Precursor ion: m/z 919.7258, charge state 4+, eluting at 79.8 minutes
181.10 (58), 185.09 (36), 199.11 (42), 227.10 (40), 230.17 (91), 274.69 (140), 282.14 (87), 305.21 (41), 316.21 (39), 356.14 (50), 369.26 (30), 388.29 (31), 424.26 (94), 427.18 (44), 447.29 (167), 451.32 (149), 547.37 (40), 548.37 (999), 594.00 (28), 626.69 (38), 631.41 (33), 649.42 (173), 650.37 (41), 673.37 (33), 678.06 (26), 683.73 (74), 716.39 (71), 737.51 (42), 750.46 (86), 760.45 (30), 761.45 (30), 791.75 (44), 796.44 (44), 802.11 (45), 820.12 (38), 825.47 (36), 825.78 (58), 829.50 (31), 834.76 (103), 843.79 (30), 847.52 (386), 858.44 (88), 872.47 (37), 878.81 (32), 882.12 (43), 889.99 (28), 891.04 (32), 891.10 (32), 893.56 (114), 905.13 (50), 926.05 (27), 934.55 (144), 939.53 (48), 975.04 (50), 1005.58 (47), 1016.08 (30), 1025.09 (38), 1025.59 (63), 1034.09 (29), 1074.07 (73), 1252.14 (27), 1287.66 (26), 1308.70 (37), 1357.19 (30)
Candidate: [TMTpro]-K[TMTpro]SS[Phospho]PK[TMTpro]EEVAS[Phospho]EPEEAASPTTPK[TMTpro]
Reliability: highly likely, 85%
Not ruled out: [TMTpro]-K[TMTpro]S[Phospho]SPK[TMTpro]EEVAS[Phospho]EPEEAASPTTPK[TMTpro] (less likely, 10%)
Positional isomers that this scan does not fully resolve.
Precursor mass error: -2.7 ppm
Explained intensity: 71%
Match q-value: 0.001
Peak assignments for the leading candidate:
451.32  y1
548.37  y2
274.69  y2^2
649.42  y3
750.46  y4
847.52  y5
424.26  y5^2
934.55  y6
1005.58  y7
716.39  y11^2
737.51  b1
369.26  b1^2
825.47  b6^2
889.99  b7^2
939.53  b8^2
626.69  b8^3
975.04  b9^2
650.37  b9^3
891.10  b15^3
631.41  y3-H2O
316.21  y3-H2O^2
829.50  y5-H2O
893.56  b3-H3PO4
447.29  b3-H3PO4^2
926.05  b9-H3PO4^2
1074.07  b11-H3PO4^2
181.10  int. PT-H2O
185.09  int. SP
199.11  int. PT
227.10  int. EP
356.14  int. EPE
427.18  int. PEEA
305.21  tag ion

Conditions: Experimental condition: fraction: 5. Proteolysis: trypsin. Fragmented using HCD.